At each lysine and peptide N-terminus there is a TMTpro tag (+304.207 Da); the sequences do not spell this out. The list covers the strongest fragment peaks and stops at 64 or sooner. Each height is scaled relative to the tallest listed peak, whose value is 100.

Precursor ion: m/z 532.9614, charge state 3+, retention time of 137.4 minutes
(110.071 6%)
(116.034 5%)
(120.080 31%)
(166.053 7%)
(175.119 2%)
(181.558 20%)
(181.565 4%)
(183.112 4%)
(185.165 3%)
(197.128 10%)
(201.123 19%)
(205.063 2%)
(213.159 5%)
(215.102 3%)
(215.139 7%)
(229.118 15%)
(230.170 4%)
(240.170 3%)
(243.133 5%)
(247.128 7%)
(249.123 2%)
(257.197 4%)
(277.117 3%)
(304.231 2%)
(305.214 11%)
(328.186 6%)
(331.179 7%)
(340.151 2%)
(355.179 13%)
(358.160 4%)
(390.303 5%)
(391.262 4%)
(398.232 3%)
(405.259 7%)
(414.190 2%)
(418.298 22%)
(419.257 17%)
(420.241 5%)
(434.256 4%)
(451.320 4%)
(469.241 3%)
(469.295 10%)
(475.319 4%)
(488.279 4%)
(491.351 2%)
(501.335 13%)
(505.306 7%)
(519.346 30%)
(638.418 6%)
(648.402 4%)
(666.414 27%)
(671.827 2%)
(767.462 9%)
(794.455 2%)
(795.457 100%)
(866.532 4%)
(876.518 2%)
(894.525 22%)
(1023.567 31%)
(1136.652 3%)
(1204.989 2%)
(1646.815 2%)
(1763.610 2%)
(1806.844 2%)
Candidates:
1) LTFEVELVDID	confident, 99%
Mass error: +0.3 ppm; Explained intensity: 66%; Backbone bonds with an ion: 8 of 10; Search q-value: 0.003; Observed mass: 1595.862 Da
Peak labels: 247.128 -> y2; 418.298 -> b1; 519.346 -> b2; 666.414 -> b3; 795.457 -> b4; 894.525 -> b5; 1023.567 -> b6; 1136.652 -> b7; 116.034 -> y1-H2O; 229.118 -> y2-H2O; 501.335 -> b2-H2O; 648.402 -> b3-H2O; 876.518 -> b5-H2O; 390.303 -> a1; 491.351 -> a2; 638.418 -> a3; 767.462 -> a4; 866.532 -> a5; 185.165 -> int. LV-CO; 213.159 -> int. LV; 215.102 -> int. VD; 215.139 -> int. EL-CO; 243.133 -> int. EL; 249.123 -> int. TF; 277.117 -> int. FE; 328.186 -> int. LVD; 340.151 -> int. EVE-H2O; 358.160 -> int. EVE; 120.080 -> imm. F; 305.214 -> cleaved tag

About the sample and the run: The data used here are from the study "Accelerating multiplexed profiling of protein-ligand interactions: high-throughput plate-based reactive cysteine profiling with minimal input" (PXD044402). The sample was obtained from Homo sapiens. Cleavage enzyme: trypsin. Peptides were fragmented with HCD and the spectra were recorded on Orbitrap Eclipse.